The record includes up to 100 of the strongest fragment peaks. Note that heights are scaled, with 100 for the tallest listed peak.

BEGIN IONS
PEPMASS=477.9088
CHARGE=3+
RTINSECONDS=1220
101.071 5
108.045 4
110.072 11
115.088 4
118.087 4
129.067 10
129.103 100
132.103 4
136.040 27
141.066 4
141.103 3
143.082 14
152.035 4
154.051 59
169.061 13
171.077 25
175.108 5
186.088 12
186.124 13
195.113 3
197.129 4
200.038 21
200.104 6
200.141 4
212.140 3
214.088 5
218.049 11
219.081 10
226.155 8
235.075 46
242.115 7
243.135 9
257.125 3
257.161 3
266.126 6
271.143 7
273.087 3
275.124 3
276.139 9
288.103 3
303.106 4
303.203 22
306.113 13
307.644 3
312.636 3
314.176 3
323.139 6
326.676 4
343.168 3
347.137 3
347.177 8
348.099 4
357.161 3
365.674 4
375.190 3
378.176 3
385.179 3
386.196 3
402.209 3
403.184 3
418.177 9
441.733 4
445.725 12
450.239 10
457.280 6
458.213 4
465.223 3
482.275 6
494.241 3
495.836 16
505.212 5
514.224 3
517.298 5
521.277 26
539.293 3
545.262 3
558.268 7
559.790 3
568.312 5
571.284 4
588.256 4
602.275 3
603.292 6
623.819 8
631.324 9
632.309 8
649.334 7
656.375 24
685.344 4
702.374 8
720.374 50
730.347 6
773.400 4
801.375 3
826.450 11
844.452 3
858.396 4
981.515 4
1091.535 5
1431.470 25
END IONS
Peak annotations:
132.103,y1 +L
517.298,y5
702.374,y7 +GQ
844.452,y9 +AA
981.515,y10 +H
559.790,y11++ +H
623.819,y13++ +GA
186.088,b2 +GQ
588.256,b6
730.347,b8 +AA
365.674,b8++
458.213,b10++ +GQ
243.135,y2-H2O
314.176,y6-H2O++
685.344,y7-NH3
826.450,y9-H2O
169.061,b2-NH3
357.161,b8-NH3++
385.179,b9-H2O++
101.071,immonium Q
110.072,immonium H
ID: GQGAHHAAGQAGKEL (fairly confident)
Modifications: none; Monoisotopic mass: 1430.7015 Da; Mass error: +2.2 ppm; Intensity explained: 14%; Bonds covered: 7 of 14; Protein match: Suprabasin (SBSN, Q6UWP8); Protein positions: 513-527

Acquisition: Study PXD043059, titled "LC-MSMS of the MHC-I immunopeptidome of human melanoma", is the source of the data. Source organism: Homo sapiens. Sample conditions: extract: MHC class I immunoprecipitated peptides. No protease digestion was performed before the peptides were measured. Spectrometer: orbitrap.